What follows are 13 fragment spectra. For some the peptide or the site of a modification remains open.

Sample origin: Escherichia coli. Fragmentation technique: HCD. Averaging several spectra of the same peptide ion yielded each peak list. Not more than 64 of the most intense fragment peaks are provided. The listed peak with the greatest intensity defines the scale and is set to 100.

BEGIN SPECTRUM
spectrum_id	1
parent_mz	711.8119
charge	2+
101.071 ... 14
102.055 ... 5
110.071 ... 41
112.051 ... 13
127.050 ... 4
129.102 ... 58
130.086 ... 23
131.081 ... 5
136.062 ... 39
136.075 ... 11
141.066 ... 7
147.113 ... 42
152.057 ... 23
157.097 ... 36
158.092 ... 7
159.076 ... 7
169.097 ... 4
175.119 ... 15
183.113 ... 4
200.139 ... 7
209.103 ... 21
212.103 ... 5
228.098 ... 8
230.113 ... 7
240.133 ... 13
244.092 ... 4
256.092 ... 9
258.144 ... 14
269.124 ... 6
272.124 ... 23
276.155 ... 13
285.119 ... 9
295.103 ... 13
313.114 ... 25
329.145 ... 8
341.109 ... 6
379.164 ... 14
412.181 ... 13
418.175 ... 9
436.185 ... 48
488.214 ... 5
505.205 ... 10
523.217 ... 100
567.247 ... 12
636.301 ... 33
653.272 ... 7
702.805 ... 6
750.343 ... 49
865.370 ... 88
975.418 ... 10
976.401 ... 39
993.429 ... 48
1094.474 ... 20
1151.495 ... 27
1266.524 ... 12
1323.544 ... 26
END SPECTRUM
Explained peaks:
- Imm-Q, 101.071
- Imm-E, 102.055
- a2, 129.102
- y1-NH3, 130.086
- internal GT-CO, 131.081
- internal GT-H2O, 141.066
- y1, 147.113
- b2, 157.097
- internal GT, 159.076
- internal TQ-H2O, 212.103
- internal TQ, 230.113
- internal QD, 244.092
- y2-H2O, 258.144
- b3, 272.124
- y2, 276.155
- b4, 329.145
- y3, 379.164
- b5-H2O, 412.181
- y4-H2O, 418.175
- y4, 436.185
- y9-H2O++, 488.214
- y5-H2O, 505.205
- y5, 523.217
- y11-H2O++, 567.247
- y6, 636.301
- y13-H2O++, 653.272
- precursor-H2O++, 702.805
- y7, 750.343
- y8, 865.370
- y9-H2O, 975.418
- y9-NH3, 976.401
- y9, 993.429
- y10, 1094.474
- y11, 1151.495
- y12, 1266.524
- y13, 1323.544
Proposed sequence: VGDGTQDNLSGCEK, probability 99%
Chemical formula: C55H91N17O25S; Organism: Escherichia coli

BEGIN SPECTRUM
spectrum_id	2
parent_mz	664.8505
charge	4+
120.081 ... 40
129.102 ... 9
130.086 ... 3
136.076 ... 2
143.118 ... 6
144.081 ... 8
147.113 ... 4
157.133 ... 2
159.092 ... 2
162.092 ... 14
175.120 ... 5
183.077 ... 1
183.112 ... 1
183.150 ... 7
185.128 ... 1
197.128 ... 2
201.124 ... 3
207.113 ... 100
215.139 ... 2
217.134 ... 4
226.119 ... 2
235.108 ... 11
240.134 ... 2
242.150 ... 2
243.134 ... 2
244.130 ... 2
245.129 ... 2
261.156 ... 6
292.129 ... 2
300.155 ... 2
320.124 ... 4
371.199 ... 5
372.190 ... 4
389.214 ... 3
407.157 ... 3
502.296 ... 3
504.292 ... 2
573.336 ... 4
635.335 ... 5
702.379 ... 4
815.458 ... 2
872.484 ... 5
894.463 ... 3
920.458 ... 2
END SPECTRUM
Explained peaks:
- Imm-F, 120.081
- y1-H2O, 129.102
- y1-NH3, 130.086
- y1, 147.113
- internal AL-CO, 157.133
- internal IS-H2O, 183.112
- internal AL, 185.128
- internal IS, 201.124
- a2, 207.113
- internal IE-CO, 215.139
- internal PF-CO, 217.134
- b2, 235.108
- internal LQ, 242.150
- internal IE, 243.134
- y2-NH3, 244.130
- internal PF, 245.129
- y2, 261.156
- b3, 292.129
- internal GIE, 300.155
- internal FGD, 320.124
- y3-H2O, 371.199
- y3-NH3, 372.190
- y3, 389.214
- b4, 407.157
- y4, 502.296
- internal PLVHG, 504.292
- y5, 573.336
- y6, 702.379
- y7, 815.458
- y8, 872.484
Proposed sequence: SFGDIPLVHGM(+15.99)PFISGIGIEALQNK, probability 85%
Chemical formula: C121H190N30O35S; Organism: Escherichia coli

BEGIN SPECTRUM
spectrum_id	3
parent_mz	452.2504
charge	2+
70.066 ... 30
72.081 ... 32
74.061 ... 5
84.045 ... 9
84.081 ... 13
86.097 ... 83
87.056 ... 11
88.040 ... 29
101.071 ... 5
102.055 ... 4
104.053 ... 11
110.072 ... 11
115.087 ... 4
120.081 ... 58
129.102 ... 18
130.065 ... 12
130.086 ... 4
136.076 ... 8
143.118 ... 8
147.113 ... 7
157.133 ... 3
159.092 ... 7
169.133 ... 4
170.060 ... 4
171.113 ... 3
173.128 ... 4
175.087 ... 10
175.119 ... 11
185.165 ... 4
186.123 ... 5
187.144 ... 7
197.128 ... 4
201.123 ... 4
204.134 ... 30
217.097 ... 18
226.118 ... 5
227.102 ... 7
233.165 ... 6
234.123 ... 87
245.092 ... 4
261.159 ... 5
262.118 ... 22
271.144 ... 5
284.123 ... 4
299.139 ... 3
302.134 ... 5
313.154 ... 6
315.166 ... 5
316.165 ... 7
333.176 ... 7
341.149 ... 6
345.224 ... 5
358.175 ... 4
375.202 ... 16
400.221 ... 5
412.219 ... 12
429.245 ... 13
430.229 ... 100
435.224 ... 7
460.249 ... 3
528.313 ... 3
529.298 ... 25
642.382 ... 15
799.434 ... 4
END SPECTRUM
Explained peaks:
- Imm-P, 70.066
- Imm-V, 72.081
- Imm-K-NH3, 84.081
- Imm-L/I, 86.097
- a1, 87.056
- Imm-F, 120.081
- y1-H2O, 129.102
- y1-NH3, 130.086
- y1, 147.113
- internal VP-CO, 169.133
- y2-H2O, 186.123
- internal VP, 197.128
- y2, 204.134
- internal PQ(+0.98), 227.102
- internal FL-CO, 233.165
- a2, 234.123
- b2-NH3, 245.092
- internal FL, 261.159
- b2, 262.118
- internal PQ(+0.98)G, 284.123
- y3-H2O, 315.166
- y3, 333.176
- b3-NH3, 358.175
- b3, 375.202
- y4-H2O, 412.219
- y4, 430.229
- y5, 529.298
- y6, 642.382
Proposed sequence: NFLVPQ(+0.98)GK, probability 99%
Chemical formula: C42H66N10O12; Organism: Escherichia coli

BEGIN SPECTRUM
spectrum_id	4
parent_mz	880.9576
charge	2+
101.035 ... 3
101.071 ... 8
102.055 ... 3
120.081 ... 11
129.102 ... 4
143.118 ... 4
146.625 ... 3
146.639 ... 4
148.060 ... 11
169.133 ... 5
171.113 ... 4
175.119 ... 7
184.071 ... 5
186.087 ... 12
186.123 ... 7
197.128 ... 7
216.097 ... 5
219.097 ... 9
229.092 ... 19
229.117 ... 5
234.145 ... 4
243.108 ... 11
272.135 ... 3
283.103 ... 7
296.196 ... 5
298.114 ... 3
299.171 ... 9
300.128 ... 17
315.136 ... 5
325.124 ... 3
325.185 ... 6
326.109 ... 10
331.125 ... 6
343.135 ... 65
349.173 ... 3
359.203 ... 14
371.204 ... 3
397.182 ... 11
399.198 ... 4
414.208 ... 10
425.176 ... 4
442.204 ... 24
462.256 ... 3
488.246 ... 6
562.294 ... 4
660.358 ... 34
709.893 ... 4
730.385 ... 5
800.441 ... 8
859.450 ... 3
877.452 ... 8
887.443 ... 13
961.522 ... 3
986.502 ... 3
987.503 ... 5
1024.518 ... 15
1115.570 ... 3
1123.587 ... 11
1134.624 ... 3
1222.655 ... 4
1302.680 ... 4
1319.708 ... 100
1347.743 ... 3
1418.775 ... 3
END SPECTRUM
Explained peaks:
- b1, 101.035
- Imm-Q, 101.071
- Imm-E, 102.055
- Imm-F, 120.081
- internal VP-CO, 169.133
- y1, 175.119
- internal VP, 197.128
- b2, 229.092
- internal QN, 243.108
- internal VPV, 296.196
- b3-H2O, 325.124
- b3-NH3, 326.109
- b3, 343.135
- y3, 359.203
- a4, 414.208
- b4-NH3, 425.176
- b4, 442.204
- y4, 488.246
- y9++, 562.294
- y11++, 660.358
- y12++, 709.893
- y6, 730.385
- y7, 877.452
- y8, 1024.518
- y9, 1123.587
- y10, 1222.655
- y11-NH3, 1302.680
- y11, 1319.708
- y12, 1418.775
Proposed sequence: (+43.01)-GQNVPVVFFNKEPSR, probability 99%
Chemical formula: C79H121N23O23; Organism: Escherichia coli

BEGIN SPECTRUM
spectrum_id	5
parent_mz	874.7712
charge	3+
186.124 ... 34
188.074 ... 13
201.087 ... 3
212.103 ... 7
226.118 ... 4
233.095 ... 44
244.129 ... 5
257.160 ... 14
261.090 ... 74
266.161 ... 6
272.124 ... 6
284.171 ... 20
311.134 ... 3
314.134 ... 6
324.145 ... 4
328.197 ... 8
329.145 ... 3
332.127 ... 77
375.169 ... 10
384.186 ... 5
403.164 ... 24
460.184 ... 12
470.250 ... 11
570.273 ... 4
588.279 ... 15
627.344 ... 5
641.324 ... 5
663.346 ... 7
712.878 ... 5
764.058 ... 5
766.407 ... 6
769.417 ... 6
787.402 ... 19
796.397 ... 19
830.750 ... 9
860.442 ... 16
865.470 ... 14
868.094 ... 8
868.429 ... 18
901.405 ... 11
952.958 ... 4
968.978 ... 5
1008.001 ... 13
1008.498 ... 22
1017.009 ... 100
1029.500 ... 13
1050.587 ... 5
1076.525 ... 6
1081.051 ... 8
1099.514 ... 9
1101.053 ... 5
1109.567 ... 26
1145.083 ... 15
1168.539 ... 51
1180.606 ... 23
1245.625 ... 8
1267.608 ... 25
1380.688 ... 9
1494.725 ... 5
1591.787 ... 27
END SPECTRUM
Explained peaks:
- internal GK, 186.124
- internal EA, 201.087
- internal PN, 212.103
- a2, 233.095
- internal DK, 244.129
- internal AGK, 257.160
- b2, 261.090
- y2-H2O, 266.161
- internal EAA, 272.124
- y2, 284.171
- internal PTD, 314.134
- internal WH, 324.145
- internal AAGK, 328.197
- internal EAAG, 329.145
- b3, 332.127
- a4, 375.169
- b4, 403.164
- b5, 460.184
- y3, 470.250
- b6-H2O, 570.273
- b6, 588.279
- b9, 901.405
- b19++, 968.978
- b20-NH3++, 1017.009
- b10, 1029.500
Proposed sequence: MEAAGKPTDKPNLVCGPVQICWHK, probability 90%
Chemical formula: C115H184N32O32S3

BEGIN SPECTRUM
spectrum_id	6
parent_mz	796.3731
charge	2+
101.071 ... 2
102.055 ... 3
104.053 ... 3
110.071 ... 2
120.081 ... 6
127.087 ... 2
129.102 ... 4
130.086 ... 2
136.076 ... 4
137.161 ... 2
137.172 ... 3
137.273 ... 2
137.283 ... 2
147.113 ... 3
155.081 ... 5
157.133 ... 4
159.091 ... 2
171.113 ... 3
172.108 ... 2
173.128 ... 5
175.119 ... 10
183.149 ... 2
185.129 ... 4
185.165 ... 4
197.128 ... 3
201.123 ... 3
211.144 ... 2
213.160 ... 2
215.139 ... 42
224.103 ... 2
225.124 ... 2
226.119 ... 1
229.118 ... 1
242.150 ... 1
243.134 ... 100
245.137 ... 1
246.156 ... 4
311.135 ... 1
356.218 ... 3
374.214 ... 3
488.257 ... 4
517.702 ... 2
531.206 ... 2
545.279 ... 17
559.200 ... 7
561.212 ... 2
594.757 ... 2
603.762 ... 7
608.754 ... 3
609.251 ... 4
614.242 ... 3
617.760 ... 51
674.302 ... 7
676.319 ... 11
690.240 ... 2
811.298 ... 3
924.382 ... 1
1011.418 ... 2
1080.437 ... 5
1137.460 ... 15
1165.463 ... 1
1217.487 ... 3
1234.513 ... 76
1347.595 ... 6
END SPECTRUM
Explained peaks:
- Imm-Q, 101.071
- Imm-E, 102.055
- Imm-M, 104.053
- internal PG-CO, 127.087
- internal PG, 155.081
- internal SL-CO, 173.128
- y1, 175.119
- internal IP-CO, 183.149
- internal SL, 201.123
- internal IP, 211.144
- a2, 215.139
- b2-H2O, 225.124
- b2, 243.134
- y2, 246.156
- b3, 356.218
- y3, 374.214
- y4, 488.257
- y5, 545.279
- internal PGCSLC, 561.212
- y6, 676.319
Proposed sequence: IEIPGCSLCMGNQAR, probability 99%
Chemical formula: C64H110N20O21S3; Organism: Escherichia coli

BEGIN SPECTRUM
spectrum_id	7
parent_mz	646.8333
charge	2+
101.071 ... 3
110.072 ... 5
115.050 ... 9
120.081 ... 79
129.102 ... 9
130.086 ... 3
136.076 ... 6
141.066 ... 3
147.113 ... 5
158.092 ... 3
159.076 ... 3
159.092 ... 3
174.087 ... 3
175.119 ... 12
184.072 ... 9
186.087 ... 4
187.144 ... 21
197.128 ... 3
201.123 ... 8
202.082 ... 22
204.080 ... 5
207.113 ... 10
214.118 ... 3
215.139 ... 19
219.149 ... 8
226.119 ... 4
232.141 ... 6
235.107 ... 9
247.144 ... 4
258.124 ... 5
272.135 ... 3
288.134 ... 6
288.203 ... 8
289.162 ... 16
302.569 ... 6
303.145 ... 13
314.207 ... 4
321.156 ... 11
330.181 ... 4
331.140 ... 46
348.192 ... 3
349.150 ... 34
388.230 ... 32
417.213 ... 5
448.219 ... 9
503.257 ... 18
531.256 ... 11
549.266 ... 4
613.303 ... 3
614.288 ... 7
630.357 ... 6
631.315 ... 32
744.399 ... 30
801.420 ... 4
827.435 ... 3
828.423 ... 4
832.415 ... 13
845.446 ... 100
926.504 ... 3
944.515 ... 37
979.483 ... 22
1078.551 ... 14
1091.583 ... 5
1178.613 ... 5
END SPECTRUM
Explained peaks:
- Imm-Q, 101.071
- b1, 115.050
- Imm-F, 120.081
- y1-NH3, 158.092
- a2, 174.087
- y1, 175.119
- b2-H2O, 184.072
- internal TL-CO, 187.144
- internal TL-H2O, 197.128
- internal VT, 201.123
- b2, 202.082
- internal SF-CO, 207.113
- internal VGG, 214.118
- internal TL, 215.139
- internal FV-CO, 219.149
- y2, 232.141
- internal SF, 235.107
- internal FV, 247.144
- y3-NH3, 272.135
- y3, 289.162
- internal VTL, 314.207
- a3, 321.156
- internal FVT-H2O, 330.181
- b3-H2O, 331.140
- internal FVT, 348.192
- b3, 349.150
- y4, 388.230
- b4, 448.219
- y5, 503.257
- b5-H2O, 531.256
- b5, 549.266
- y6-H2O, 613.303
- y6-NH3, 614.288
- y6, 631.315
- y7, 744.399
- y8-H2O, 827.435
- y8-NH3, 828.423
- y8, 845.446
- y9-H2O, 926.504
- y9, 944.515
- y10, 1091.583
- y11, 1178.613
Proposed sequence: (+43.01)-ASFVTLQDVGGR, probability 99%
Chemical formula: C55H89N17O19

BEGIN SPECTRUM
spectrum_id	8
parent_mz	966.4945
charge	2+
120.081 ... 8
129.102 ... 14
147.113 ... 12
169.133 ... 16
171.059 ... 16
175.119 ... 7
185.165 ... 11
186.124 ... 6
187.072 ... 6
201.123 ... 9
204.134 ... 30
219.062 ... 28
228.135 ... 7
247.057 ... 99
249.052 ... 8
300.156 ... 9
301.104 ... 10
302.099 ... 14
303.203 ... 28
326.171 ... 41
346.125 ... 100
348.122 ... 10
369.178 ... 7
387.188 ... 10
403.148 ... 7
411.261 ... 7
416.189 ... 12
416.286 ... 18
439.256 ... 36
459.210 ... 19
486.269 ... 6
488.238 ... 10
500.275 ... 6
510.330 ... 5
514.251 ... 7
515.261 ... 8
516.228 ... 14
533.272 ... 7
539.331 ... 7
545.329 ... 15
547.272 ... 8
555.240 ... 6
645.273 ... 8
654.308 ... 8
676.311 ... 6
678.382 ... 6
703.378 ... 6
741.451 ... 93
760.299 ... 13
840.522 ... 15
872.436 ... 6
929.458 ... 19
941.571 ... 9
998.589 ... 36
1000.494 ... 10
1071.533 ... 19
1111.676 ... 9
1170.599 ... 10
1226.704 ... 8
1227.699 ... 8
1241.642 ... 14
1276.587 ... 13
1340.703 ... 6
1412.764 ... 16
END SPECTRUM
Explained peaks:
- y1-H2O, 129.102
- y1, 147.113
- y2-H2O, 186.124
- y2, 204.134
- internal IGE, 300.156
- internal GED, 302.099
- y3, 303.203
- internal PVE, 326.171
- internal DLGT, 387.188
- y4, 416.286
- internal PVEI, 439.256
- y5, 545.329
- y7, 741.451
- y8, 840.522
- y9, 941.571
- y10, 998.589
- y11, 1111.676
- y12, 1226.704
- y12 isotope, 1227.699
- y14, 1412.764
Proposed sequence: C(+57.02)M(+15.99)VIGEDLGTVPVEIVGK, probability 99%
Chemical formula: C83H142N20O28S2; Organism: Escherichia coli

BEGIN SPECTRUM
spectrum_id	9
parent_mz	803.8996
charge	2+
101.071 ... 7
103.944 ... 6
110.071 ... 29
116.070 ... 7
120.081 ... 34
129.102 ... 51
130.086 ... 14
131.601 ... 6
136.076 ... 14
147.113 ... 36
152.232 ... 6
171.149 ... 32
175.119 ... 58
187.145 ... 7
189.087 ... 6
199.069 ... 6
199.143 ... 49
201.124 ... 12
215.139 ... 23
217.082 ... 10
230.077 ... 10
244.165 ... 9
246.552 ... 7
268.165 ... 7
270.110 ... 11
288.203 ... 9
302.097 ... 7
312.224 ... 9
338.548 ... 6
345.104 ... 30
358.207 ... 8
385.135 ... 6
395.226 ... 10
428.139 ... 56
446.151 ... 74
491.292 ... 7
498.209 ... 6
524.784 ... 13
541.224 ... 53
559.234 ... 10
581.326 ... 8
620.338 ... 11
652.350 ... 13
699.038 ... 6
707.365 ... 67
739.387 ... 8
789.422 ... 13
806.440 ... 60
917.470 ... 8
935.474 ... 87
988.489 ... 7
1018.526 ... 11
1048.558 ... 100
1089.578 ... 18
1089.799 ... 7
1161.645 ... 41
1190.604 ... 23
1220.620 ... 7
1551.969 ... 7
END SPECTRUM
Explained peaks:
- y1, 175.119
- internal TL-CO, 187.145
- internal TS, 189.087
- internal DT-H2O, 199.069
- internal TL, 215.139
- internal DT, 217.082
- b2, 230.077
- b3, 345.104
- b4-H2O, 428.139
- b4, 446.151
- y4, 491.292
- y9++, 524.784
- b5-H2O, 541.224
- b5, 559.234
- y10++, 581.326
- y5, 620.338
- y6, 707.365
- y7, 806.440
- y8-H2O, 917.470
- y8, 935.474
- y9, 1048.558
- y10, 1161.645
Proposed sequence: (+43.01)-DADTLLEVSETSKR, probability 99%
Chemical formula: C65H111N19O28; Organism: Escherichia coli

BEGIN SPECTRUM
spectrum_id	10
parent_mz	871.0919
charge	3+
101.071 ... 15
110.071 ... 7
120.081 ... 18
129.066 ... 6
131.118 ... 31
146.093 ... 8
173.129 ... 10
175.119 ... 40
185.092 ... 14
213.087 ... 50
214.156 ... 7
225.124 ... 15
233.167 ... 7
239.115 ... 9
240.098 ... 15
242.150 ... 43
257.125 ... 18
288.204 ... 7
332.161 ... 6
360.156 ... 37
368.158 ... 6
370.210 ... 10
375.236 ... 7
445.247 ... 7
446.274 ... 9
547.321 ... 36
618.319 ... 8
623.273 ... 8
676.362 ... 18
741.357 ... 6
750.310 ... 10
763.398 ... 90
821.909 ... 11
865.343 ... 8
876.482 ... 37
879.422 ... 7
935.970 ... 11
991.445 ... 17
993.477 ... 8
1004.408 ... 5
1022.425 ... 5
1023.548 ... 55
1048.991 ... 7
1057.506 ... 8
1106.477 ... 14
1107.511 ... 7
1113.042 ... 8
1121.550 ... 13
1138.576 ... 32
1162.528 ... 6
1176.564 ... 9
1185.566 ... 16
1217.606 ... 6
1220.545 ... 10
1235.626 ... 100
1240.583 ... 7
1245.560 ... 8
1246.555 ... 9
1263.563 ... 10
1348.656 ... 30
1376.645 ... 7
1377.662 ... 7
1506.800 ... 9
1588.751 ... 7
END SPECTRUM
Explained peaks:
- Imm-Q, 101.071
- Imm-F, 120.081
- y1, 175.119
- internal PD-CO, 185.092
- internal PD, 213.087
- a2, 214.156
- b2-NH3, 225.124
- b2, 242.150
- internal QQ, 257.125
- y2, 288.204
- internal PDF, 360.156
- b3, 370.210
- y3, 375.236
- y4, 446.274
- y5, 547.321
- y11++, 618.319
- y6, 676.362
- b6, 741.357
- y7, 763.398
- y8, 876.482
- y16++, 879.422
- y17++, 935.970
- b8, 991.445
- y18++, 993.477
- y9, 1023.548
- y19-NH3++, 1048.991
- y19++, 1057.506
- y10, 1138.576
- y21-H2O++, 1176.564
- y21++, 1185.566
- y11, 1235.626
- y22-H2O++, 1240.583
- b11-H2O, 1245.560
- b11-H2O isotope, 1246.555
- b11, 1263.563
- a12, 1348.656
- b12, 1376.645
- b12 isotope, 1377.662
Proposed sequence: IQQQQDIDNGTLPDFISETASIR and a sodium ion in place of a proton (+21.982 Da), position not fixed by the fragments, probability 99%
Organism: Escherichia coli

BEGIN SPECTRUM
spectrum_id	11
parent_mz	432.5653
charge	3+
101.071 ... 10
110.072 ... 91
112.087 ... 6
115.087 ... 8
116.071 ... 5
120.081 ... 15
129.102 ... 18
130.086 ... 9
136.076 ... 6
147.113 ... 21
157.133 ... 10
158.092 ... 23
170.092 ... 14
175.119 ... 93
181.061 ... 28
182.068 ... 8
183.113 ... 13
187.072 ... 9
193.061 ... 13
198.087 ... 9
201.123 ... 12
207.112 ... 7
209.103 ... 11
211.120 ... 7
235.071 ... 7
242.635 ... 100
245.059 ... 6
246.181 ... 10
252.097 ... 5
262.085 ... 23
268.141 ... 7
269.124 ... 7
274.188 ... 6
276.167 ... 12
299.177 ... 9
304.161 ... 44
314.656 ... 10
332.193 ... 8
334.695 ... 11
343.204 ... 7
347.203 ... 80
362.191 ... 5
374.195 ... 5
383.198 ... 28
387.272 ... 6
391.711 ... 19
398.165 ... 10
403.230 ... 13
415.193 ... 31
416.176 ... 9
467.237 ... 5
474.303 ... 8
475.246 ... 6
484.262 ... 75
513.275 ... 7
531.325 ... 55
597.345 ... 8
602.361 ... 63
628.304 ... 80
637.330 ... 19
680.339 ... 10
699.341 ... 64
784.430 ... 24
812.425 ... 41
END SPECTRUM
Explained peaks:
- a1, 101.071
- Imm-H, 110.072
- Imm-R-NH3, 112.087
- y1-NH3, 158.092
- y1, 175.119
- internal DA, 187.072
- internal HA, 209.103
- y4++, 242.635
- b2-NH3, 268.141
- y2, 276.167
- y5++, 299.177
- b5++, 314.656
- y6++, 334.695
- y3, 347.203
- y4-NH3, 467.237
- b8++, 475.246
- y4, 484.262
- b4, 513.275
- y5, 597.345
- b5, 628.304
- b6, 699.341
- a7, 784.430
- b7, 812.425
Proposed sequence: (+57.02)-ARVEDALHATR, probability 80% or ARVE(+57.02)DALHATR, probability 15%
Organism: Escherichia coli

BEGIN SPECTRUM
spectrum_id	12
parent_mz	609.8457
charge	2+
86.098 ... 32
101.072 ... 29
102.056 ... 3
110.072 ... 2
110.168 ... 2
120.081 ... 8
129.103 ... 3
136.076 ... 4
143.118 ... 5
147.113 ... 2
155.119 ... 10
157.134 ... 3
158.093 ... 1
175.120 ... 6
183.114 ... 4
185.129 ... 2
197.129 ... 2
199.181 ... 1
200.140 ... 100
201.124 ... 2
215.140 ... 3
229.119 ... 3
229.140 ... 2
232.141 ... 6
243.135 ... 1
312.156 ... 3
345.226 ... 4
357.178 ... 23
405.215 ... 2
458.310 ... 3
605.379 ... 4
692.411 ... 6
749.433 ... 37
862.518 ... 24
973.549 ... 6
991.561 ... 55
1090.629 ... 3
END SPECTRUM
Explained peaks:
- Imm-L/I, 86.098
- a1, 101.072
- Imm-E, 102.056
- Imm-F, 120.081
- y1-NH3, 158.093
- y1, 175.120
- a2, 200.140
- internal VE-CO, 201.124
- internal EI-CO, 215.140
- internal VE, 229.119
- y2, 232.141
- internal EI, 243.135
- y3, 345.226
- b3, 357.178
- internal IGSF, 405.215
- y4, 458.310
- y5, 605.379
- y6, 692.411
- y7, 749.433
- y8, 862.518
- y9-H2O, 973.549
- y9, 991.561
- y10, 1090.629
Proposed sequence: (+57.02)-AVEIGSFLLGR, probability 99%
Chemical formula: C55H91N15O16; Organism: Escherichia coli

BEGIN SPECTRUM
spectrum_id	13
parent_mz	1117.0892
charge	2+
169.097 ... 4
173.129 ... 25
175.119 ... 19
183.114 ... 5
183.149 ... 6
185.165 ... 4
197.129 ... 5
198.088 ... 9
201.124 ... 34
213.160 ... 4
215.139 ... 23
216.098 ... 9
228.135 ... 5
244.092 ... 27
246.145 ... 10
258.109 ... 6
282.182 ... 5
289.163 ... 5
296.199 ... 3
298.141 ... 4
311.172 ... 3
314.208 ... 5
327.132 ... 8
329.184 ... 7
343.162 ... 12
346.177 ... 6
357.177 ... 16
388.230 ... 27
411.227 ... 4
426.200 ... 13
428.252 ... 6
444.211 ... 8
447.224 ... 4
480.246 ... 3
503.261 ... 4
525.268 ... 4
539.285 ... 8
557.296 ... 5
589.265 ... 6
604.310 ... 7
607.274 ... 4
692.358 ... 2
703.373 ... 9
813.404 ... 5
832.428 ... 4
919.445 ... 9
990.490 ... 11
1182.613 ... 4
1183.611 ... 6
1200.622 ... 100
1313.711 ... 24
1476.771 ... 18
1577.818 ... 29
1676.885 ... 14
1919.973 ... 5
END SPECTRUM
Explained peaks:
- a2, 173.129
- y1, 175.119
- b2-H2O, 183.114
- internal VI-CO, 185.165
- b2, 201.124
- internal VI, 213.160
- internal NQ(+0.98)-CO, 216.098
- internal IN, 228.135
- internal NQ(+0.98), 244.092
- internal PIA, 282.182
- y2, 289.163
- b3-H2O, 296.199
- b3, 314.208
- internal NQ(+0.98)V, 343.162
- internal INQ(+0.98), 357.177
- y3, 388.230
- b4-NH3, 411.227
- b4, 428.252
- internal NQ(+0.98)VT, 444.211
- y4, 503.261
- b5-H2O, 539.285
- b5, 557.296
- y5, 604.310
- y6, 703.373
- y8, 919.445
- y9, 990.490
- y11-H2O, 1182.613
- y11, 1200.622
- y12, 1313.711
- y13, 1476.771
- y14, 1577.818
- y15, 1676.885
- y17, 1919.973
Proposed sequence: TVINQ(+0.98)VTYLPIASEVTDVNR, probability 95%
Chemical formula: C98H161N25O34; Organism: Escherichia coli